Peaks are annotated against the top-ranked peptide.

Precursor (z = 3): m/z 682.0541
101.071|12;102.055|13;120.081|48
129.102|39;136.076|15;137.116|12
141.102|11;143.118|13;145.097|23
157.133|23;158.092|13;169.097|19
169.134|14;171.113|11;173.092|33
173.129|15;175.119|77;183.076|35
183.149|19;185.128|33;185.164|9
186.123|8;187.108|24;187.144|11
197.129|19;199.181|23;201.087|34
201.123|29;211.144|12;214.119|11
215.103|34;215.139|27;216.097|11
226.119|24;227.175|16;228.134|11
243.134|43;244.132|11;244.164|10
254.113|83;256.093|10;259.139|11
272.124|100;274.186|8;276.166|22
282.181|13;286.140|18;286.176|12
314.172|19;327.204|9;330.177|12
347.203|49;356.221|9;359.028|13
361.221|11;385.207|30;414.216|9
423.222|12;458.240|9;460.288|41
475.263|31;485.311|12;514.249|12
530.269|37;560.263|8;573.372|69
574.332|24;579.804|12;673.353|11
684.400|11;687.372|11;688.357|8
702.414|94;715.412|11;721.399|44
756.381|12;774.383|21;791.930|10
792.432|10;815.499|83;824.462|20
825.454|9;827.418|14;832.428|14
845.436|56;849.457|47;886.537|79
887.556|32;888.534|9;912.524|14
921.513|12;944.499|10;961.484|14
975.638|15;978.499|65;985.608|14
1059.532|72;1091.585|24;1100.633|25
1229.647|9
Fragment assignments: 102.055 [imm(E)]; 143.118 [internal-AV-CO]; 145.097 [a(2)]; 157.133 [internal-AL-CO]; 158.092 [y(1)-NH3]; 171.113 [internal-AV]; 173.092 [b(2)]; 175.119 [y(1)]; 185.128 [internal-AL]; 187.108 [internal-VD-CO]; 199.181 [internal-IL-CO]; 215.103 [internal-VD]; 215.139 [internal-IE-CO]; 227.175 [internal-IL]; 243.134 [internal-IE]; 259.139 [y(2)-NH3]; 276.166 [y(2)]; 286.140 [internal-AVD]; 286.176 [b(3)]; 314.172 [internal-VDV]; 330.177 [y(3)-NH3]; 347.203 [y(3)]; 356.221 [internal-IEI]; 385.207 [internal-AVDV]; 414.216 [b(9)-H2O^2]; 423.222 [b(9)^2]; 460.288 [y(4)]; 485.311 [b(5)]; 530.269 [b(11)^2]; 573.372 [y(5)]; 579.804 [b(12)^2]; 684.400 [y(6)-H2O]; 687.372 [b(7)]; 702.414 [y(6)]; 815.499 [y(7)]; 845.436 [b(9)]; 886.537 [y(8)]; 944.499 [b(10)]; 985.608 [y(9)]; 1059.532 [b(11)]; 1100.633 [y(10)]; 1229.647 [b(13)]
Interpretation: TALKASDSAVDVAIEILATR
Confidence in the match: very high, 99%
Runners-up: n/a
Calculated monoisotopic mass: 2043.1212 Da
Mass error: +9.4 ppm
Cleavages seen: 15 of 19
Protein's organism: Homo sapiens
Order not fixed by the main ion series: T1-A2, K4-A5, S6-D7, S8-A9

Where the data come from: Source species: Homo sapiens. Recorded for this sample: material: breast tumour tissue (FFPE) spiked with super-SILAC mix. Cleavage enzyme: trypsin. Acquired with HCD fragmentation.